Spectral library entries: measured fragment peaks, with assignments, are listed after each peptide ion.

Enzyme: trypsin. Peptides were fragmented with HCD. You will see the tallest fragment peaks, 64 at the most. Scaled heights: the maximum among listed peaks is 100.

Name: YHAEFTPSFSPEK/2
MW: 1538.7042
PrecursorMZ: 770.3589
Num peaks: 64
110.07 76 immonium H
120.08 20 immonium F
129.10 59 y1-H2O
130.09 20 y1-NH3
136.08 46 immonium Y
143.08 11
145.06 19
147.11 36 y1
159.08 18
159.09 15
166.06 25
175.12 52
191.08 13
198.09 12
199.11 11
209.11 21
214.08 56
216.10 14
227.10 30
230.11 14
232.09 44
257.13 13
258.11 18
270.12 12
273.14 26 a2
284.10 22
285.12 48
301.13 83 b2
303.13 24
311.14 14
329.15 12
338.15 15 int(HAE)
356.16 20
364.24 22
372.17 25 b3
373.21 38 y3
374.17 18
437.25 46
460.24 16 y4
471.19 13
489.20 15
521.23 12
542.30 11
552.28 11
639.31 73
738.38 100
751.38 18
752.37 12
772.46 26
791.40 32 y7
837.45 81
892.45 17 y8
948.49 13
965.51 40
982.49 12
1028.45 28
1052.54 86
1141.51 13
1149.55 11
1150.54 16 y10-H2O
1167.57 99
1193.55 15
1238.61 58
1239.60 71 y11
Certainty: 0.99